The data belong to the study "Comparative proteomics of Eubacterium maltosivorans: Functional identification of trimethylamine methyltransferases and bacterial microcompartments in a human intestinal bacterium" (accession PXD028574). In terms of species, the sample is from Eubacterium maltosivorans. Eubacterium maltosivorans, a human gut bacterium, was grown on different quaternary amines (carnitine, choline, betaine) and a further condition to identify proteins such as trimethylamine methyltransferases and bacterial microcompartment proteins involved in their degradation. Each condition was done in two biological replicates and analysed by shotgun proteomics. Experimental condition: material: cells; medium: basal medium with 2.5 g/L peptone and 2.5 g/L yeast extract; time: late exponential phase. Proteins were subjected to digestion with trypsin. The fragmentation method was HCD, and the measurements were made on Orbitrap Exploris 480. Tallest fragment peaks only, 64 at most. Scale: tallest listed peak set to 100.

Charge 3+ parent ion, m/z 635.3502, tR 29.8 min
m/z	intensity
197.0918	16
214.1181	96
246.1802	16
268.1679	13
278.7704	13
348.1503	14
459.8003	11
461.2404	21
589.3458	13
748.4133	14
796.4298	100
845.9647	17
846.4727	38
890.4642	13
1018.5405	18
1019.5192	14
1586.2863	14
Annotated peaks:
mz,ion
197.0918,b(2)-NH3
214.1181,b(2)
246.1802,y(2)
461.2404,internal PSYL
796.4298,y(14)++
845.9647,y(15)++
1018.5405,y(9)
Matches:
- VNVPSYLIKEGDTIEVK (confidence 0.90)
Monoisotopic mass: 1903.0302 Da
Error: -0.8 ppm
Matched intensity: 64%
Bond coverage: 4 of 16
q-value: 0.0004